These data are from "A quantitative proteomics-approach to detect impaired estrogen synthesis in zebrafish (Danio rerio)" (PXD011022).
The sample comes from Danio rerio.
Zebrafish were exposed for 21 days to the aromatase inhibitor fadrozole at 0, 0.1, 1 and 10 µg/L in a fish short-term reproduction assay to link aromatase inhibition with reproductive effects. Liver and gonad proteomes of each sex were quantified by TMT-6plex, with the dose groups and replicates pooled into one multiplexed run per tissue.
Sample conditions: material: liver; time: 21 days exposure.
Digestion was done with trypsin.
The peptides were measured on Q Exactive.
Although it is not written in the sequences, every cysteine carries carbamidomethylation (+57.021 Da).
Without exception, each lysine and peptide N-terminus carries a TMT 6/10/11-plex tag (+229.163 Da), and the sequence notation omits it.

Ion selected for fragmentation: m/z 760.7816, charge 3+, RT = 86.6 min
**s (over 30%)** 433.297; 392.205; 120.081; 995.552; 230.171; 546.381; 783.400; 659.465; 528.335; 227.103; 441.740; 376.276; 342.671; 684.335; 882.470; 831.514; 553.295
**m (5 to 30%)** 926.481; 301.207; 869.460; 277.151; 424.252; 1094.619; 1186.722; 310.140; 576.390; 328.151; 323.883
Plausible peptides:
  GHEMVVLVPETSILIGK - 99%
Modifications: only the fixed ones
Molecular formula: C98[13C]8H180N22[15N]2O28S
Monoisotopic mass: 2279.3329 Da
Share of listed intensity explained: 79%
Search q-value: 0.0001
Observed mass: 2279.323 Da
What each peak is: y2 (433.297), b5^2 (392.205), b7 (995.552), whole tag (230.171), y3 (546.381), b5 (783.400), y4 (659.465), int PE (227.103), b6^2 (441.740), y1 (376.276), b4^2 (342.671), b4 (684.335), b6 (882.470), b3 (553.295), b3^2 (277.151), b2 (424.252), b8 (1094.619), y9 (1186.722), int PET-18 (310.140), int PET (328.151)